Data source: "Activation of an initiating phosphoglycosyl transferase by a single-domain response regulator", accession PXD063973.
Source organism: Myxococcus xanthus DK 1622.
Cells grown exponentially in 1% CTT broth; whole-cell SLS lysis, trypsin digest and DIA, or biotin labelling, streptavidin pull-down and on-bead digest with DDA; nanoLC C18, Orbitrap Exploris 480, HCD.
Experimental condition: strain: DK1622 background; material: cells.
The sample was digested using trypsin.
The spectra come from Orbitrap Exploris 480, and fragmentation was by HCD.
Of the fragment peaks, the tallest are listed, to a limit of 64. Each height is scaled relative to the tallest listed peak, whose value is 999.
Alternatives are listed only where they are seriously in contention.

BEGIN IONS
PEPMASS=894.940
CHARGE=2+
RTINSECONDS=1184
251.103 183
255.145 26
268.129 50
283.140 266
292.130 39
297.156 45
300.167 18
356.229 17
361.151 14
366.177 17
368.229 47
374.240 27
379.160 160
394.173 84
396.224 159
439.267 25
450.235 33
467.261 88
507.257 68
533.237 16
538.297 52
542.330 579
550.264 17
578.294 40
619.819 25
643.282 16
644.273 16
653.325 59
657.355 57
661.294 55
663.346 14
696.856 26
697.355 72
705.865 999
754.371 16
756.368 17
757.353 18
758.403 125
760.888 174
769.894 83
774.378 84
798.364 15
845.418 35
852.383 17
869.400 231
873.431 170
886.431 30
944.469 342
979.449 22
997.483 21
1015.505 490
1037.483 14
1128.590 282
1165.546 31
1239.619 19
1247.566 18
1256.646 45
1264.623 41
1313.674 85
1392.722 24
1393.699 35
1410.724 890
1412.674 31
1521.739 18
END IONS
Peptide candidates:
1. SYQPGQLAADTDPAQVK	0.99
Mods: none | Chemical formula: C77H121N21O28 | Theoretical neutral mass: 1787.8690 Da | Explained intensity: 86% | Taxon: Myxococcus xanthus | Measured neutral mass: 1787.865 Da | Residues whose order the peaks leave open: S1-Y2, P13-A14, Q15-K17
Assignments: 374.240 (y3), 542.330 (y5), 657.355 (y6), 758.403 (y7), 873.431 (y8), 944.469 (y9), 1015.505 (y10), 1128.590 (y11), 1256.646 (y12), 1313.674 (y13), 1410.724 (y14), 705.865 (y14 2+), 769.894 (y15 2+), 251.103 (b2), 379.160 (b3), 533.237 (b5), 661.294 (b6), 774.378 (b7), 845.418 (b8), 356.229 (y3-H2O), 1239.619 (y12-NH3), 619.819 (y12-H2O 2+), 1392.722 (y14-H2O), 1393.699 (y14-NH3), 696.856 (y14-H2O 2+), 697.355 (y14-NH3 2+), 760.888 (y15-H2O 2+), 361.151 (b3-H2O), 643.282 (b6-H2O), 644.273 (b6-NH3), 756.368 (b7-H2O), 757.353 (b7-NH3), 886.431 (precursor-NH3 2+), 283.140 (int QPG), 292.130 (int YQ), 297.156 (int PAQ), 396.224 (int PGQL), 467.261 (int PGQLA), 538.297 (int PGQLAA)